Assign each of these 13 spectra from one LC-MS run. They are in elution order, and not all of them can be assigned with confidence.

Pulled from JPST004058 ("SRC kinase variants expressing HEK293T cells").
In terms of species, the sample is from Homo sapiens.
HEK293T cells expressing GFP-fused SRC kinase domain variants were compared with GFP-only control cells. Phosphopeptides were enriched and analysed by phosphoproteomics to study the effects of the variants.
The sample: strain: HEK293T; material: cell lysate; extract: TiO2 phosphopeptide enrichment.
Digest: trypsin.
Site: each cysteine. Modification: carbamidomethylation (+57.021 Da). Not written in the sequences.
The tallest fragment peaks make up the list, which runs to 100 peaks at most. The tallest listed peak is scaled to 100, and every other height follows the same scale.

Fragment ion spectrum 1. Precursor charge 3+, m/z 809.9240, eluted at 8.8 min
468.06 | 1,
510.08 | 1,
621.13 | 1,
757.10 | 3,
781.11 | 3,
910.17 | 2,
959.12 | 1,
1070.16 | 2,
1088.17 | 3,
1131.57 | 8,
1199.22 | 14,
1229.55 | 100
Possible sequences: no peptide assigned

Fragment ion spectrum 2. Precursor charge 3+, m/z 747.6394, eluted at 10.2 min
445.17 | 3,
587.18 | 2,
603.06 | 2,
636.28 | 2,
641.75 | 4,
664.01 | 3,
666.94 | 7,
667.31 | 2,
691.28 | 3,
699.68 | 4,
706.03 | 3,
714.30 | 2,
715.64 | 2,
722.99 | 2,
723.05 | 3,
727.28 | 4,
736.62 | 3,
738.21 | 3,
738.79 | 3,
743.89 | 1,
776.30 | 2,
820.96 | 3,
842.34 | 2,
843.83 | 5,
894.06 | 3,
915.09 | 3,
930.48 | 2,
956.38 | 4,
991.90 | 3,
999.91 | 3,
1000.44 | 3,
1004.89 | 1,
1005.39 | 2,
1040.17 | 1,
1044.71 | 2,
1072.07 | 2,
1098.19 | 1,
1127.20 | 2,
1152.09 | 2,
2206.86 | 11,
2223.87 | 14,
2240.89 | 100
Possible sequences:
#1 NQSDINHSTSGSHY(ph)ENSQR [very weak, 30%]
#2 NQSDINHSTSGSHYENS(ph)QR [very weak, 10%]
#3 NQSDINHSTSGS(ph)HYENSQR [very weak, 5%]
Ions assigned, taking the likeliest candidate: 445.17 is b4, 666.94 is y17+++, 776.30 is y13-H2O++, 842.34 is y14++, 956.38 is y16++, 999.91 is y17++, 2240.89 is precursor

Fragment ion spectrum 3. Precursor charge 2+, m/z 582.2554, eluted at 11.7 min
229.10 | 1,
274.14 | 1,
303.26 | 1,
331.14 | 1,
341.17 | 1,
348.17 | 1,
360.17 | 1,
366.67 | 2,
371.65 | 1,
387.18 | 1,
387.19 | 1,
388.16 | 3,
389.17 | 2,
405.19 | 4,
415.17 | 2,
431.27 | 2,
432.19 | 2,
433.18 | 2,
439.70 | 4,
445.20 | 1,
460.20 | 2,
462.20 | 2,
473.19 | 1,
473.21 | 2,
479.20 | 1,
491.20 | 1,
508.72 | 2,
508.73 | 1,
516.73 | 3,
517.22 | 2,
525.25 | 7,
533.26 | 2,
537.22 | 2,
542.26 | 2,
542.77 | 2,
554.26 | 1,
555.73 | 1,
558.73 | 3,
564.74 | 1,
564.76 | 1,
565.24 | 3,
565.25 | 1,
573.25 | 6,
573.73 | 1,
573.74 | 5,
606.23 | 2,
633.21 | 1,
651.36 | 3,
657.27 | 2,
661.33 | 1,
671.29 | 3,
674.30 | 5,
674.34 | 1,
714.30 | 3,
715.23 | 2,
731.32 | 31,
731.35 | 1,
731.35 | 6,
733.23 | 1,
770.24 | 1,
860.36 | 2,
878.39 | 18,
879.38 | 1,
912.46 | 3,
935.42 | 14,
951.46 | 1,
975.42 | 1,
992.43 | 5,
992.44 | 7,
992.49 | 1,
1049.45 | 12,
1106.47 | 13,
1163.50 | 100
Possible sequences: none found

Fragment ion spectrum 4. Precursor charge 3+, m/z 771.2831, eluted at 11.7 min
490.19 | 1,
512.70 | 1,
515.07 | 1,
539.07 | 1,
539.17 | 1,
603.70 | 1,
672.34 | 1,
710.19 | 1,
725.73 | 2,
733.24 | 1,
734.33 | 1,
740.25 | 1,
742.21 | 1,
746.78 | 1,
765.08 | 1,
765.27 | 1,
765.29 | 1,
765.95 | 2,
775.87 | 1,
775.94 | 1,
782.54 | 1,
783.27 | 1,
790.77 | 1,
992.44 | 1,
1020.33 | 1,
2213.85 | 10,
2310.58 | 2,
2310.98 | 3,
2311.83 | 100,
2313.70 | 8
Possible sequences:
#1 RRGDS(ph)ES(ph)EEDEQDSEEVR [weak, 60%]
Ions assigned: 490.19 is b8-H3PO4++, 539.17 is b8++, 603.70 is b9++, 725.73 is b11++, 734.33 is y6, 765.27 is precursor-H2O+++, 2311.83 is precursor

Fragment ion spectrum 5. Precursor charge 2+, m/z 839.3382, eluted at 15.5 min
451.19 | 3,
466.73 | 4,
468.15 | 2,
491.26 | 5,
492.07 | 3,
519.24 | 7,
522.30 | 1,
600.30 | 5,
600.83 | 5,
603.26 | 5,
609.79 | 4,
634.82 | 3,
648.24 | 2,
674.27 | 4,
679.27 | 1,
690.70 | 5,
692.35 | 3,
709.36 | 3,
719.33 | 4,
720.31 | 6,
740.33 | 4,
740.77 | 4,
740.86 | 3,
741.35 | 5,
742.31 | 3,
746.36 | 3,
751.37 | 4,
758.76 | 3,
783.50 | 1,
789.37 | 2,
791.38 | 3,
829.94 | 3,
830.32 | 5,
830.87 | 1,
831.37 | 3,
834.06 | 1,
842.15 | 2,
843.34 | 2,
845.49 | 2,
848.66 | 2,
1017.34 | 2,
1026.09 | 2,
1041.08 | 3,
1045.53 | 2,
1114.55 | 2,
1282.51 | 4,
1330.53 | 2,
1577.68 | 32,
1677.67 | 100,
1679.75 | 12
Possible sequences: no reliable match

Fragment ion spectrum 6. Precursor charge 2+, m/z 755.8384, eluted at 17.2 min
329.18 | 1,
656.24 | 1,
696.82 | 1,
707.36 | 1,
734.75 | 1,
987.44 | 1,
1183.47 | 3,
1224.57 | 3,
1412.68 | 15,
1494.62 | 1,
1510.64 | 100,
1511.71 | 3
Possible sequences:
#1 GNDPLTSS(ph)PGRSSR [very weak, 25%]
#2 GNDPLTSSPGRS(ph)SR [very weak, 10%]
#3 GNDPLTSSPGRSS(ph)R [very weak, 10%]
#4 GNDPLTS(ph)SPGRSSR [very weak, 5%]
Ions assigned, taking the likeliest candidate: 1224.57 is y11

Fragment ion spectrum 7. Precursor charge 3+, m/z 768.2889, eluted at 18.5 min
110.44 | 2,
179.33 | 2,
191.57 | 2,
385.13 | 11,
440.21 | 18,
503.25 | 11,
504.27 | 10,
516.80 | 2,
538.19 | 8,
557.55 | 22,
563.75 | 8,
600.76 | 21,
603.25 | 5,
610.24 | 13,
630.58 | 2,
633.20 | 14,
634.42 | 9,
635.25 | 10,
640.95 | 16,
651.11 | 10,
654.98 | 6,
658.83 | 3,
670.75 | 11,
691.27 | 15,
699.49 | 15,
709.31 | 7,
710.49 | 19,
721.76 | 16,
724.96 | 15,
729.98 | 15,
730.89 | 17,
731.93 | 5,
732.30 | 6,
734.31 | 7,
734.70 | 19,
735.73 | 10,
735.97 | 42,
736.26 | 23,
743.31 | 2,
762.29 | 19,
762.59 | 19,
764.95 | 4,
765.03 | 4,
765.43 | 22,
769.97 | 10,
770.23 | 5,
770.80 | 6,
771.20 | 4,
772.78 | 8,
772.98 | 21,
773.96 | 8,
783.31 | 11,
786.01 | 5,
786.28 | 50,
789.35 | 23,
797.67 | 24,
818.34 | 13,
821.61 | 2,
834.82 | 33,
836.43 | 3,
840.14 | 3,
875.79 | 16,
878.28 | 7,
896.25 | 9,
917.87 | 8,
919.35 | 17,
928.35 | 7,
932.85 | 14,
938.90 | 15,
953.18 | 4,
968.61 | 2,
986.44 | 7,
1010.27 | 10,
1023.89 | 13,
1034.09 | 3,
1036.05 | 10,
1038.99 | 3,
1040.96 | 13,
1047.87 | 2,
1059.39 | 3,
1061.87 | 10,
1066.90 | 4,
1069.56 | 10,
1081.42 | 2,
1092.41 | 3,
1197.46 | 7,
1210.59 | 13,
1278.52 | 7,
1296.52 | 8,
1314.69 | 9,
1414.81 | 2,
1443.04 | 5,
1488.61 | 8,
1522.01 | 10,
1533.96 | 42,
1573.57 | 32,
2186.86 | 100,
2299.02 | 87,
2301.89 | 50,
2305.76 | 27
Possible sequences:
#1 DHMNASAQGHS(ph)PEEPPPPSS(ph)A [very weak, 35%]
#2 DHMNASAQGHS(ph)PEEPPPPS(ph)SA [very weak, 20%]
#3 DHMNAS(ph)AQGHSPEEPPPPSS(ph)A [very weak, 20%]
#4 DHMNAS(ph)AQGHSPEEPPPPS(ph)SA [very weak, 15%]
From protein: BLOC-1-related complex subunit 8 (BORCS8, Q96FH0) | Species: Homo sapiens
Ions assigned, taking the likeliest candidate: 440.21 is y5-H3PO4, 538.19 is y5, 635.25 is y6, 721.76 is b13++, 732.30 is y7, 762.29 is precursor-H2O+++, 786.28 is b14++, 834.82 is b15++, 1023.89 is b19++

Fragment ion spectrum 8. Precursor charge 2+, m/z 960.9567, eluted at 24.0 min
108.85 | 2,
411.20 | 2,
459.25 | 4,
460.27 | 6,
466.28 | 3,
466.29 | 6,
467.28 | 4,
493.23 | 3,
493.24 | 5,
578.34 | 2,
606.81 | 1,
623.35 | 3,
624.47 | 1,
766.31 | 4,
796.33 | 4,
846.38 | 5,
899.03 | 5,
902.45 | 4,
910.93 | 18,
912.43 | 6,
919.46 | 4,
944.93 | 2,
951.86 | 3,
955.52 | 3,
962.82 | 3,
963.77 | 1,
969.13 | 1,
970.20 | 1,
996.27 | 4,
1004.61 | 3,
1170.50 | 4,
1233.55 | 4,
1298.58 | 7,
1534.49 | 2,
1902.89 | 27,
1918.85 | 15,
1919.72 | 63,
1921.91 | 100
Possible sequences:
#1 QPGQVIGATTPSTGS(ph)PTNK [very weak, 30%]
#2 QPGQVIGATT(ph)PSTGSPTNK [very weak, 10%]
#3 QPGQVIGATTPST(ph)GSPTNK [very weak, 5%]
#4 QPGQVIGATTPS(ph)TGSPTNK [very weak, 5%]
Ions assigned, taking the likeliest candidate: 411.20 is b4, 459.25 is y4, 493.24 is b5-NH3, 623.35 is b6, 766.31 is y7-H2O, 1170.50 is y11, 1298.58 is y13

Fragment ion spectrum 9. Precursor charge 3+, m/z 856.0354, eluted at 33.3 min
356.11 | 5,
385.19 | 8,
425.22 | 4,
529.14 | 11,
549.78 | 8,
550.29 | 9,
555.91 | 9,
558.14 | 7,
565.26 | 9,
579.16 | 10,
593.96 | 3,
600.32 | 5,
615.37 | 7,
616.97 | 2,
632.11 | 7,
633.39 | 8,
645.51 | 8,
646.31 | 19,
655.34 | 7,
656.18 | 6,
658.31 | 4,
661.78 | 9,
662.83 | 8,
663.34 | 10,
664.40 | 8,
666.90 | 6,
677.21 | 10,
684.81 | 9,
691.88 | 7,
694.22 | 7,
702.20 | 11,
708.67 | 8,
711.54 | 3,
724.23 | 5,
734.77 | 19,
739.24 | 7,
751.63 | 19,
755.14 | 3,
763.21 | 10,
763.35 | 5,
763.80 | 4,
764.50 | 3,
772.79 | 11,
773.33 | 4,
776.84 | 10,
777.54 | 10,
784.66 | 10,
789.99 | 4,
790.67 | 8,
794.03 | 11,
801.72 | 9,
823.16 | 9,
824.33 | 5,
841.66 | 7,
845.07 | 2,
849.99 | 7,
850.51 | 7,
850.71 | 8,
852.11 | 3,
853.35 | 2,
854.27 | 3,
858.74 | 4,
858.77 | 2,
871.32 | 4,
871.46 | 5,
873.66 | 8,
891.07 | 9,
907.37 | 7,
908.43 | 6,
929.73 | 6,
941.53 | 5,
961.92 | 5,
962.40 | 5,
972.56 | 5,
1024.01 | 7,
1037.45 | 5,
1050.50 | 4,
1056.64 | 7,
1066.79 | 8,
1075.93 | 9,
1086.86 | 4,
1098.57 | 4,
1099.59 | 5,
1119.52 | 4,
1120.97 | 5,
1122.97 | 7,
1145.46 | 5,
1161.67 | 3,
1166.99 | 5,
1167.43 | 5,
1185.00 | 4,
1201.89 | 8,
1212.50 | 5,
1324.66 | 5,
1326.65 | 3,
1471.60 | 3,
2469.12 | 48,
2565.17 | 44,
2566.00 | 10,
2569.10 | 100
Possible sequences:
#1 T(ph)PQPCSRPAS(ph)PEPELLPEADSK [weak, 50%]
#2 TPQPCS(ph)RPAS(ph)PEPELLPEADSK [very weak, 5%]
Ions assigned, taking the likeliest candidate: 549.78 is y10++, 646.31 is y6, 662.83 is y12++, 663.34 is y12++ isotope, 734.77 is b12++, 763.35 is y20+++, 773.33 is y14-NH3++, 908.43 is y16++, 1098.57 is y10, 1166.99 is b20++, 1324.66 is y12

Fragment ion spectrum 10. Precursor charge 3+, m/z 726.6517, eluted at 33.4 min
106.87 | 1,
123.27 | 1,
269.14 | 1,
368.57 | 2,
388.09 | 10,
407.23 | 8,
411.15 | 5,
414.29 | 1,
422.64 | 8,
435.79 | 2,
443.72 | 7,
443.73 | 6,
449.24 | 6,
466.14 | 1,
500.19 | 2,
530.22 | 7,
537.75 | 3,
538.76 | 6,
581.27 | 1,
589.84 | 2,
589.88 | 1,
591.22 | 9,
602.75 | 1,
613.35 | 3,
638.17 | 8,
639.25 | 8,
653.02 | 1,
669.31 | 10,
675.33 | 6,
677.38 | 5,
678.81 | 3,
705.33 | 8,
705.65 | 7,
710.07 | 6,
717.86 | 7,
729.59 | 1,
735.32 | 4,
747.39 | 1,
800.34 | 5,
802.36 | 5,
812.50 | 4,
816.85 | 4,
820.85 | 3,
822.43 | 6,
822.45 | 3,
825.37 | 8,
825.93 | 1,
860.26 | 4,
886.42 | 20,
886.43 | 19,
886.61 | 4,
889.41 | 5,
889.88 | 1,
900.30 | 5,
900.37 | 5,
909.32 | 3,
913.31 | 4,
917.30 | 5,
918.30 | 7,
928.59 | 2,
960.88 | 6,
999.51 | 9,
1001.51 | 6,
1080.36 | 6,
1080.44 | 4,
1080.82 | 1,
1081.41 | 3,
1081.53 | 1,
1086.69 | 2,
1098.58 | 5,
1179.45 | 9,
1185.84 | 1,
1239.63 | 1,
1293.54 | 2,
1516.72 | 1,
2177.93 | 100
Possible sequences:
#1 REDESY(ph)GYVLPNHMM(ox)LK [strong, 95%]
Elemental formula: C91H141N24O32PS2 | Theoretical neutral mass: 2176.9323 Da | Mass error: +0.5 ppm | From protein: Exosome complex component 10 (EXOSC10, Q01780) | Species: Homo sapiens
Ions assigned: 407.23 is y3, 443.72 is y7++, 530.22 is b4, 675.33 is y5, 820.85 is b13++, 822.43 is y7-CH4SO, 886.43 is y7, 917.30 is b7, 999.51 is y8, 1080.36 is b8, 1081.53 is y9-NH3, 1098.58 is y9, 1179.45 is b9, 2177.93 is precursor

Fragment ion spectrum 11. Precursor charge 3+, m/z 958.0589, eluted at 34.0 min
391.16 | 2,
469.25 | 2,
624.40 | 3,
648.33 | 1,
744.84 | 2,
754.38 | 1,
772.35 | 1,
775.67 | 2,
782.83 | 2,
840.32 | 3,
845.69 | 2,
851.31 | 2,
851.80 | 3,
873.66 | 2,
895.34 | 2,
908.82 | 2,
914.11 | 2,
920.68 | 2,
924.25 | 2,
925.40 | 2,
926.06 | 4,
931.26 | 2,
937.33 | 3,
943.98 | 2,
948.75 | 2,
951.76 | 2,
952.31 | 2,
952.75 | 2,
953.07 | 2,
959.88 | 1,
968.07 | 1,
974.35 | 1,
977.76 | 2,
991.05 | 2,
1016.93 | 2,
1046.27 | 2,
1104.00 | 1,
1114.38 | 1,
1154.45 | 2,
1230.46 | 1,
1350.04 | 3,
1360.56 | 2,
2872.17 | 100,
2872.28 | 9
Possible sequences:
#1 GPSLNPVLDYDHGSRS(ph)QESGY(ph)YDR [very weak, 10%]
#2 GPSLNPVLDYDHGS(ph)RSQESGY(ph)YDR [very weak, 10%]
#3 GPSLNPVLDYDHGSRS(ph)QESGYY(ph)DR [very weak, 10%]
#4 GPSLNPVLDYDHGS(ph)RSQESGYY(ph)DR [very weak, 10%]
Ions assigned, taking the likeliest candidate: 469.25 is b5, 648.33 is b7-NH3, 851.31 is y13++, 908.82 is y14++, 925.40 is precursor-H3PO4+++, 952.31 is y7-NH3, 1016.93 is b18++, 2872.17 is precursor

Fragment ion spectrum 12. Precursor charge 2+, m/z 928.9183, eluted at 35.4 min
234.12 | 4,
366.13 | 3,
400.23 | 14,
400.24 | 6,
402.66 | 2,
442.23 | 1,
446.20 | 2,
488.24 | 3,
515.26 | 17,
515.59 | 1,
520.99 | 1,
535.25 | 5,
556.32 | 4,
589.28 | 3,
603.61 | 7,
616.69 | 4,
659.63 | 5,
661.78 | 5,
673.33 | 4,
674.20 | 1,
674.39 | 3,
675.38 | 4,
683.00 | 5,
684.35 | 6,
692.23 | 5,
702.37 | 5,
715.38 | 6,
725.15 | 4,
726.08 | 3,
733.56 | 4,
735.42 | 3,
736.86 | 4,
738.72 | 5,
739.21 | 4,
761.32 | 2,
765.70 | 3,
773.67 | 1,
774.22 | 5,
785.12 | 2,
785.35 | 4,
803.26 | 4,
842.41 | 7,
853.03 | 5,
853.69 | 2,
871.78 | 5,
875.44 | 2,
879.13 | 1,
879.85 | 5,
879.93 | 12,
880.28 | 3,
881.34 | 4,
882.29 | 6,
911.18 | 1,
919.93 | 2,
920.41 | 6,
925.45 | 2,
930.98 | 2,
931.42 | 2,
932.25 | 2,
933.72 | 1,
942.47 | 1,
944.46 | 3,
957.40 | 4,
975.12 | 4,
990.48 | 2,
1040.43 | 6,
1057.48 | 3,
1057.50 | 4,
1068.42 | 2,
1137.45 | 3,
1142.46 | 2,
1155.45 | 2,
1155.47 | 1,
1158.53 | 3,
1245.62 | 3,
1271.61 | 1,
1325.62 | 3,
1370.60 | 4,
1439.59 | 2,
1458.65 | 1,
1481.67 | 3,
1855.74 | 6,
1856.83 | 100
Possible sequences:
#1 SSLAETLDS(ph)TGSLDPQR [moderate, 65%]
#2 SSLAETLDST(ph)GSLDPQR [very weak, 30%]
From protein: Solute carrier family 23 member 2 (SLC23A2, Q9UGH3) | Species: Homo sapiens
Ions assigned, taking the likeliest candidate: 400.23 is y3, 488.24 is b5, 515.26 is y4, 589.28 is b6, 684.35 is b7-H2O, 702.37 is b7, 715.38 is y6, 785.35 is y14++, 879.93 is precursor-H3PO4++, 919.93 is precursor-H2O++, 920.41 is precursor-NH3++, 942.47 is y9-H3PO4, 1040.43 is y9, 1057.50 is y10-H3PO4, 1137.45 is y10-H2O, 1142.46 is b11, 1155.47 is y10, 1271.61 is y12-H3PO4, 1439.59 is b14-H2O, 1856.83 is precursor

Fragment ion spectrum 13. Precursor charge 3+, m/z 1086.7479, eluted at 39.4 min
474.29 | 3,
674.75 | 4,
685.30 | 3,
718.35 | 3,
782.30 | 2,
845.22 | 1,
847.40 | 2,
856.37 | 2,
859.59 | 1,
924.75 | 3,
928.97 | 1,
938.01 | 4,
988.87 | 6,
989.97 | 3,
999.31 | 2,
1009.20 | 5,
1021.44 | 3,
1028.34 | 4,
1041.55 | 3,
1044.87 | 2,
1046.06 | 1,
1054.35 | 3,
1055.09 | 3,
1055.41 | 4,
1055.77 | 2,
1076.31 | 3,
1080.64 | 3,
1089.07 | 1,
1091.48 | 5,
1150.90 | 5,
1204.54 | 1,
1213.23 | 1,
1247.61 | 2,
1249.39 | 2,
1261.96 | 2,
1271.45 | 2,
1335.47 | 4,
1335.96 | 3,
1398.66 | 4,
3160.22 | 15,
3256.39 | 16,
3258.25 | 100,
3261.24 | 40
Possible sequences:
#1 TEQDHYETDYTTGGES(ph)CDELEEDWIR [very weak, 25%]
#2 TEQDHY(ph)ETDYTTGGESCDELEEDWIR [very weak, 15%]
#3 TEQDHYETDY(ph)TTGGESCDELEEDWIR [very weak, 15%]
#4 TEQDHYETDYTT(ph)GGESCDELEEDWIR [very weak, 15%]
Ions assigned, taking the likeliest candidate: 474.29 is y3, 718.35 is y5, 847.40 is y6, 988.87 is y16++, 1021.44 is y17-H3PO4++, 1204.54 is y9, 1261.96 is b21-H2O++, 1335.47 is b22++, 3258.25 is precursor